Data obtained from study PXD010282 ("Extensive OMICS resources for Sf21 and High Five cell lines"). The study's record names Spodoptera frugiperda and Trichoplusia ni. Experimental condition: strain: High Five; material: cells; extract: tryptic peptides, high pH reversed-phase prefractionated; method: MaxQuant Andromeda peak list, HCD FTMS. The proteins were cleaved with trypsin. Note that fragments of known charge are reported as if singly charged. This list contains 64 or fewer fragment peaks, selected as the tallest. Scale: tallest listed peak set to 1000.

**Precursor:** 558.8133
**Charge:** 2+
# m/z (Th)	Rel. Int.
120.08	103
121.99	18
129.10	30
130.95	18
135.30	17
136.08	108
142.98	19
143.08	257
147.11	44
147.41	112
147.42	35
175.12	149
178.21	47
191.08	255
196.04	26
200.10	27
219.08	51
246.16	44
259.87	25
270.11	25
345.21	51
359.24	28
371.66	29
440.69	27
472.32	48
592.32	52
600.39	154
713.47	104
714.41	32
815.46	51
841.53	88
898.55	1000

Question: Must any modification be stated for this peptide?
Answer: No, none.

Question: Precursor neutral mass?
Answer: Multiplying (m/z − 1.00728) by 2 gives a neutral mass of 1115.612 Da.

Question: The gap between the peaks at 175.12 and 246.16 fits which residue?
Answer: Difference 71.04, in line with alanine (A) (residue mass 71.04).

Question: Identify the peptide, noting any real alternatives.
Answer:
* SMGGALQLLAR 99%

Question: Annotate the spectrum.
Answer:
175.12: y1+
246.16: y2+
359.24: y3+
472.32: y4+
600.39: y5+
713.47: y6+
841.53: y8+
898.55: y9+
219.08: b2+
191.08: a2+

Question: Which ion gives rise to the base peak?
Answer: m/z 898.55, ion y9+, the last 9 residues (GGALQLLAR), charge 1+.

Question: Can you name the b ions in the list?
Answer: b2.